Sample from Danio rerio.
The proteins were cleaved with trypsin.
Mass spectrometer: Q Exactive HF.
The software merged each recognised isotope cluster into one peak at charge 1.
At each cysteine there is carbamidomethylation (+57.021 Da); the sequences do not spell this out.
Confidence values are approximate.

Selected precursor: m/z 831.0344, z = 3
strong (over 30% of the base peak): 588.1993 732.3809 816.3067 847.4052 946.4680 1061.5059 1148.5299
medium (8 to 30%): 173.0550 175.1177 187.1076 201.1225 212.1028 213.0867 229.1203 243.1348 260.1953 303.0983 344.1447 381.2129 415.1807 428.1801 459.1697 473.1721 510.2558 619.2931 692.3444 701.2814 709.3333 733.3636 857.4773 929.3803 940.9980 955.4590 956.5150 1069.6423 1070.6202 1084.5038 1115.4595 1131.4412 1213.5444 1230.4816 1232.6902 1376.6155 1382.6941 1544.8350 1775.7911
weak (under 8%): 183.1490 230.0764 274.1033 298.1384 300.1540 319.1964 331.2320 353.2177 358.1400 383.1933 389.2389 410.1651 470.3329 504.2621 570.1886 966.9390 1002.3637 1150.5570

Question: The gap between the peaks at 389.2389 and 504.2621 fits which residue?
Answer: The two peaks differ by 115.0232; this matches aspartate (D), residue mass 115.0269.

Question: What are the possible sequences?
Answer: {"DGELPMEDDIDLSDVDLDDLEK": 0.99}

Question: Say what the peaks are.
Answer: 173.0550: b2, 274.1033: a3, 300.1540: internal GEL, 344.1447: internal DDI, 358.1400: internal PME, 389.2389: y3, 415.1807: b4, 459.1697: internal DDID, 473.1721: internal PMED, 504.2621: y4, 588.1993: internal PMEDD, 619.2931: y5, 701.2814: internal PMEDDI, 732.3809: y6, 847.4052: y7, 946.4680: y8, 1002.3637: b9, 1061.5059: y9, 1115.4595: b10, 1148.5299: y10, 1230.4816: b11, 1376.6155: y12

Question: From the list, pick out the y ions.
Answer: y3, y4, y5, y6, y7, y8, y9, y10 and y12.